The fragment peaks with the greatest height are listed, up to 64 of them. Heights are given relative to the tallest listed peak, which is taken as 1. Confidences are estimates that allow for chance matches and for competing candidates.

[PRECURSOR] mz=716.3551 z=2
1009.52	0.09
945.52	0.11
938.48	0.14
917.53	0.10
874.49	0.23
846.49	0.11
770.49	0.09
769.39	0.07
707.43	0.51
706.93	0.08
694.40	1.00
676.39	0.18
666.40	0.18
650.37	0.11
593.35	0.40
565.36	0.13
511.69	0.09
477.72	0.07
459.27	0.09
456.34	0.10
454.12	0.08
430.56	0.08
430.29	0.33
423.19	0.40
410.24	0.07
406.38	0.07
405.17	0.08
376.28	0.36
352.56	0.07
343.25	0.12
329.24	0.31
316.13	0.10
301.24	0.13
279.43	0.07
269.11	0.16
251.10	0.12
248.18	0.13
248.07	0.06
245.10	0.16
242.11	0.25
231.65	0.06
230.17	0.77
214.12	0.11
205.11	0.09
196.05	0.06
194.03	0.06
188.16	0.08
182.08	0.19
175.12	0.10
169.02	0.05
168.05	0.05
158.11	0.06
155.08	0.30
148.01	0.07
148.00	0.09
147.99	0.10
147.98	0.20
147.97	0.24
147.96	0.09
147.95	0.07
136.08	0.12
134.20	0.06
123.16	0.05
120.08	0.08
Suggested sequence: [TMT6plex]-VTYTPM[Oxidation]APGSY - fair, 75% / [TMT6plex]-VTYTP[Oxidation]MAPGSY - speculative, 25%
Localization is not certain.
Measured neutral mass: 1430.696 Da
Fragment ions (best match):
- y1, 182.08
- y2, 269.11
- y4, 423.19
- b1, 329.24
- b2, 430.29
- b3, 593.35
- b4, 694.40
- b6, 938.48
- b7, 1009.52
- y2-18, 251.10
- y4-18, 405.17
- b4-18, 676.39
- b6-64, 874.49
- b7-64, 945.52
- a1, 301.24
- a3, 565.36
- a4, 666.40
- internal PGS, 242.11
- internal PM[Oxidation]A, 316.13
- Y immonium, 136.08
- whole tag, 230.17

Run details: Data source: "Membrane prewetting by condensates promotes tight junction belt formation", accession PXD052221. The biological source of the sample is Canis lupus familiaris. Experimental condition: strain: MDCK-II. The proteins had been digested by trypsin. Source instrument: Orbitrap Fusion Lumos.